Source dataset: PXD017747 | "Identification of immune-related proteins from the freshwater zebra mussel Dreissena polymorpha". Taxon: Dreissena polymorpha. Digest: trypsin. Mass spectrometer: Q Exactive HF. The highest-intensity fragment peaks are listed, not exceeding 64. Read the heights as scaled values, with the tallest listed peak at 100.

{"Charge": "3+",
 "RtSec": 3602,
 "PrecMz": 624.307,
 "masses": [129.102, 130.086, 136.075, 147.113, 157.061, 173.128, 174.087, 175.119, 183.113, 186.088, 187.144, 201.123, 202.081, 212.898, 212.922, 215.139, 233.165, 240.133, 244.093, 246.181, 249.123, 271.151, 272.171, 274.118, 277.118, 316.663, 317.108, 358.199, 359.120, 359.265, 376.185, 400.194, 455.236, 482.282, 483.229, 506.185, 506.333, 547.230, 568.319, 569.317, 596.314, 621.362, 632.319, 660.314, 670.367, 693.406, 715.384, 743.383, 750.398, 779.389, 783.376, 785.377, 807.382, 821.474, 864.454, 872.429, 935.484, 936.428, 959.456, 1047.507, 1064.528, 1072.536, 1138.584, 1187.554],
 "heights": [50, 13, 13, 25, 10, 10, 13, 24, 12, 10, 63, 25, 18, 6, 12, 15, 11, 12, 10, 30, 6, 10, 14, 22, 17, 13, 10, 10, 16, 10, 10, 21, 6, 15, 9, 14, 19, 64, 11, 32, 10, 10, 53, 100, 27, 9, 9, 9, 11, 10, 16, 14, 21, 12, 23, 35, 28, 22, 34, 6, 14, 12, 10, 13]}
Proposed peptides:
#1 NREM(ox)LFEANEDFIVK (high)
Molecular formula: C82H127N21O27S | Monoisotopic mass: 1869.8931 Da | Matched intensity: 55% | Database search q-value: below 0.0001 | Source protein: Ras GTPase-activating-like protein IQGAP1 (DPMN_106592, A0A9D4K591) | Neutral mass: 1869.899 Da
Assignments:
129.102  y1-H2O
130.086  y1-NH3
147.113  y1
246.181  y2
271.151  b2
274.118  b4 2+
359.120  internal NED
359.265  y3
376.185  internal DFI
400.194  b3
483.229  b4-CH4SO
506.185  internal NEDF
506.333  y4
547.230  b4
596.314  b5-CH4SO
621.362  y5
632.319  a5
660.314  b5
743.383  b6-CH4SO
750.398  y6
779.389  a6
807.382  b6
864.454  y7
872.429  b7-CH4SO
935.484  y8
936.428  b7
1047.507  y9-NH3
1064.528  y9